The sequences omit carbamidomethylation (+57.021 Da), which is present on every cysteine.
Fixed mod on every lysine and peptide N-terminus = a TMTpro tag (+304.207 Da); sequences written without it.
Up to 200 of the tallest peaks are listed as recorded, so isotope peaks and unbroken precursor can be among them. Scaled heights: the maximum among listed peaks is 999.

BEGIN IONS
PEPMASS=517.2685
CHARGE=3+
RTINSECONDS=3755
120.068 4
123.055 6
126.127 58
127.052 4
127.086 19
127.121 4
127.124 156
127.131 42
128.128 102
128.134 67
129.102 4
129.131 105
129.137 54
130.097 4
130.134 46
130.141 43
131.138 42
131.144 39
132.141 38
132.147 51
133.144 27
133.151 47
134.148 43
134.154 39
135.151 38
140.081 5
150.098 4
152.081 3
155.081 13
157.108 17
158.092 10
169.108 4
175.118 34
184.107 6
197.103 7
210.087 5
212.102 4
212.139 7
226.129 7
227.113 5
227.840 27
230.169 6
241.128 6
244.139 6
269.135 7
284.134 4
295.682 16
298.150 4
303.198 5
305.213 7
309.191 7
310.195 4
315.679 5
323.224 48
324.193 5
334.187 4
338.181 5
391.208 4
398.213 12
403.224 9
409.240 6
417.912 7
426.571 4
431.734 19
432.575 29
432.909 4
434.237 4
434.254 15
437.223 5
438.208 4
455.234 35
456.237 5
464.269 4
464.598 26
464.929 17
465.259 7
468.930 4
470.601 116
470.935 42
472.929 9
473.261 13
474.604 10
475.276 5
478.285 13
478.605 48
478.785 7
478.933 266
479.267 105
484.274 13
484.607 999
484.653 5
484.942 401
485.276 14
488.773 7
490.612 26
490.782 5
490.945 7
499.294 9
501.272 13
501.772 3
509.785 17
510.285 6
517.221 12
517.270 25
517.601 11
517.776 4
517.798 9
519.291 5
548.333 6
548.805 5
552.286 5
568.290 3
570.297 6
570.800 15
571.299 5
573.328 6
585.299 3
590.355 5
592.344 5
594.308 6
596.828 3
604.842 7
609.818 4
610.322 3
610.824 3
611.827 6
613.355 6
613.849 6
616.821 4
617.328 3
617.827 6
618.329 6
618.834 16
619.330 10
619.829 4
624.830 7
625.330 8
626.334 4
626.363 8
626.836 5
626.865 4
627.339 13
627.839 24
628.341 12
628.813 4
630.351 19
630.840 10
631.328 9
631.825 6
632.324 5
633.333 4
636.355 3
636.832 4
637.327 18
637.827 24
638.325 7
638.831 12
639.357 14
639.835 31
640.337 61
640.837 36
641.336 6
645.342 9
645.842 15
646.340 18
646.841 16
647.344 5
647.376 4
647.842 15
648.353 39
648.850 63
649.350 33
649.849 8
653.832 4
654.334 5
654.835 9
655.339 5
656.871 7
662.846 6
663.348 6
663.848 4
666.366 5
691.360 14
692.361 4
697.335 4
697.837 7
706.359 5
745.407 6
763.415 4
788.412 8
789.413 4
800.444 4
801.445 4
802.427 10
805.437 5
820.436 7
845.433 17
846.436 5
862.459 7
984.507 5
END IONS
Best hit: ERGPPRGPGS[Phospho]R
ID confidence: secure
Modified residues: phosphorylation on S10
Elemental formula: C55[13C]7H106N21[15N]2O21P
Matched intensity: 60%
Bonds covered: 6 of 10
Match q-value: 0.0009
Protein: YLP motif-containing protein 1 (YLPM1, P49750)
Position in protein: 1143-1153
Residues whose order the peaks leave open: P4-R6, G7-G9
Peak labels: 484.607 prec-H3PO4+++, 484.942 prec-H3PO4+++ 13C, 127.124 reporter, 129.131 reporter, 128.128 reporter, 128.134 reporter, 126.127 reporter, 129.137 reporter, 132.147 reporter, 133.151 reporter, 130.134 reporter, 134.148 reporter, 130.141 reporter, 131.138 reporter, 127.131 reporter, 134.154 reporter, 131.144 reporter, 135.151 reporter, 132.141 reporter, 455.234 y(5)-H3PO4+, 175.118 y(1)+, 133.144 reporter, 517.270 prec+++, 431.734 y(9)-H3PO4++, 127.086 int GP-CO, 630.351 b(3)-NH3+, 157.108 y(1)-H2O+, 509.785 y(10)-H3PO4++, 295.682 b(2)++, 434.254 b(1)+, 639.357 b(10)-H3PO4++, 485.276 prec-H3PO4+++ 13C2, 155.081 int GP, 398.213 y(4)-H3PO4+, 517.601 prec+++ 13C, 158.092 y(1)-NH3+, 499.294 b(6)++, 403.224 y(8)-H3PO4++, 604.842 b(9)++, 862.459 y(9)-H3PO4+, 465.259 int PRGPG, 305.213 tag ion, 573.328 b(2)-NH3+, 244.139 y(2)-H3PO4+, 510.285 y(10)-H3PO4++ 13C, 456.237 y(5)-H3PO4+ 13C, 590.355 b(2)+, 519.291 b(7)-NH3++, 315.679 b(3)-NH3++, 490.782 b(6)-NH3++, 805.437 y(8)-H3PO4+, 324.193 b(3)++, 127.121 reporter, 647.376 b(3)+, 212.102 int GPG

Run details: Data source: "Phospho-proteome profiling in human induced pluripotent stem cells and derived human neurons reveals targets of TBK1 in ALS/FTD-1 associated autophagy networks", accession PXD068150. The sample under study is from Homo sapiens. Protease: trypsin. MS2 fragmentation method: HCD.